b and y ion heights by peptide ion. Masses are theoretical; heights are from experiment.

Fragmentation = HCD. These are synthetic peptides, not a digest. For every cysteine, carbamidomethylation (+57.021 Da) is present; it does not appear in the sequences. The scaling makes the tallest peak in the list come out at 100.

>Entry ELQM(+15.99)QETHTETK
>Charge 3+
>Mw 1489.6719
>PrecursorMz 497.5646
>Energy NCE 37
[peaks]
147.113  42 y1
243.134  6 b2
248.160  100 y2
308.158  12 y5++
358.682  13 y6++
377.203  12 y3
423.204  8 y7++
478.251  53 y4
487.233  5 y8++
560.751  8 y9++
615.310  27 y5
716.357  33 y6
845.400  25 y7
973.458  11 y8

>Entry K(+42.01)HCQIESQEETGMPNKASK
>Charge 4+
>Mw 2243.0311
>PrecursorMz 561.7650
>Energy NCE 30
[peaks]
147.113  11 y1
234.145  9 y2
298.634  21 b4++
305.182  8 y3
308.172  24 b2
322.690  16 y6++
355.176  9 b5++
388.210  2 y7++
416.721  3 y8++
419.697  12 b6++
433.277  2 y4
463.213  4 b7++
467.245  16 y9++
468.202  9 b3
531.766  10 y10++
547.320  3 y5
596.261  100 b4
644.373  68 y6
660.317  12 y12++
703.833  74 y13++
709.345  42 b5
768.354  36 y14++
775.413  3 y7
832.435  17 y8
838.388  19 b6
925.420  3 b7
933.482  21 y9
1062.525  9 y10
1191.567  10 y11

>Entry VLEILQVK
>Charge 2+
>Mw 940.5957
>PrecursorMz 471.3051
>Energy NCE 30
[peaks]
147.113  7 y1
213.160  29 b2
246.181  6 y2
342.202  7 b3
374.240  9 y3
421.771  1 y7++
455.286  2 b4
487.324  18 y4
600.408  25 y5
696.429  1 b6
729.451  100 y6
842.535  26 y7

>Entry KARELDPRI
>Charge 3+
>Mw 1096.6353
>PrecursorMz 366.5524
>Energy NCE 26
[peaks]
193.132  1 y3++
299.687  1 b5++
357.201  23 b6++
385.256  100 y3
449.759  1 y7++
485.283  18 b4
500.283  1 y4
713.394  1 b6

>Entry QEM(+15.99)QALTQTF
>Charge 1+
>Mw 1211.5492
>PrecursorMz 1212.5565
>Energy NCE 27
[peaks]
258.108  8 b2
267.134  6 y2
395.193  8 y3
405.144  67 b3
496.240  8 y4
533.202  39 b4
604.240  100 b5
609.324  8 y5
680.361  8 y6
717.324  100 b6
808.420  14 y7
818.371  50 b7
946.430  28 b8
955.455  11 y8
1047.478  22 b9

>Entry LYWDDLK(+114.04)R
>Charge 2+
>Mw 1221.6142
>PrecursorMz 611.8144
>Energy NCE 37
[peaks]
175.119  28 y1
277.155  5 b2
417.257  6 y2
530.341  27 y3
645.368  38 y4
760.395  64 y5
946.474  100 y6
1109.537  17 y7

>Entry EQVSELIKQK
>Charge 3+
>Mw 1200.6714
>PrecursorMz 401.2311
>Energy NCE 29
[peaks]
147.113  14 y1
258.108  5 b2
258.679  3 y4++
275.171  21 y2
315.221  17 y5++
379.742  11 y6++
403.266  45 y3
423.258  100 y7++
472.792  30 y8++
516.350  44 y4
629.434  52 y5
758.477  17 y6
845.509  29 y7